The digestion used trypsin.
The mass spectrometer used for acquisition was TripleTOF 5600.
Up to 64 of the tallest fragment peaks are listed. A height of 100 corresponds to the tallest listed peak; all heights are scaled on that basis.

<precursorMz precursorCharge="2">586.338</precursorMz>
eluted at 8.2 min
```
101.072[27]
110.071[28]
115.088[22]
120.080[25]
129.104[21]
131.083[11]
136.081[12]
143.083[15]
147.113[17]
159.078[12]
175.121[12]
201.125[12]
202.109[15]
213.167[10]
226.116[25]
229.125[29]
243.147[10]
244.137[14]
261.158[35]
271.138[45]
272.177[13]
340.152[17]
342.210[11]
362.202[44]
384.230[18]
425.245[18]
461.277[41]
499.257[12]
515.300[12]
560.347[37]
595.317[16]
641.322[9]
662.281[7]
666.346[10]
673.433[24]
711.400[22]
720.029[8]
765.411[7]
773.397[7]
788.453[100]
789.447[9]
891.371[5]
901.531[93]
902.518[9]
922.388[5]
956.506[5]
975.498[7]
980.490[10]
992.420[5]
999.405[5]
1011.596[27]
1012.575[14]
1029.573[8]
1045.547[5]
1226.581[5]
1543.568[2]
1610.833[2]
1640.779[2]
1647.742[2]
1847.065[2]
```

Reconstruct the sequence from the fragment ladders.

Precursor neutral mass is 1170.661 Da (m/z 586.338, charge state 2+).

The y ladder begins at 19.018 (water plus a proton) and is read from the C-terminus:
y1 147.113: +128.095 = K
y2 261.158: +114.045 = N
y3 362.202: +101.044 = T
y4 461.277: +99.075 = V
y5 560.347: +99.070 = V
y6 673.433: +113.086 = L/I
y7 788.453: +115.020 = D
y8 901.531: +113.078 = L/I
Delta (MH+ - last y): 270.14 = tentatively N + R, order unknown

Here is the b series, read from the N-terminus and starting from a proton (1.007):
b2 143.083: +142.076 = perhaps A + A
b3 271.138: +128.055 = Q
b4 384.230: +113.092 = L/I
b5 499.257: +115.027 = D
b7 711.400: +212.143 = tentatively L/I + V, order unknown

These singly charged ions give only part of the sequence: (142.076 Da)QLDLVVTNK. Read L as L or I.

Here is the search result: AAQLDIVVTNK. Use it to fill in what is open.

142.076: AA, 142.074 by calculation
The peptide's calculated mass is 1170.661 Da.

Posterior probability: 0.99
Annotation: y1 147.113; y2 261.158; y3 362.202; y4 461.277; y5 560.347; y6 673.433; y7 788.453; y8 901.531; y9^2 515.300; b2 143.083; b3 271.138; b4 384.230; b5 499.257; b7 711.400; y1-H2O 129.104; y9-H2O 1011.596; y9-NH3 1012.575; b6-NH3 595.317; a2 115.088; a3 243.147; internal-VT 201.125; imm Q 101.072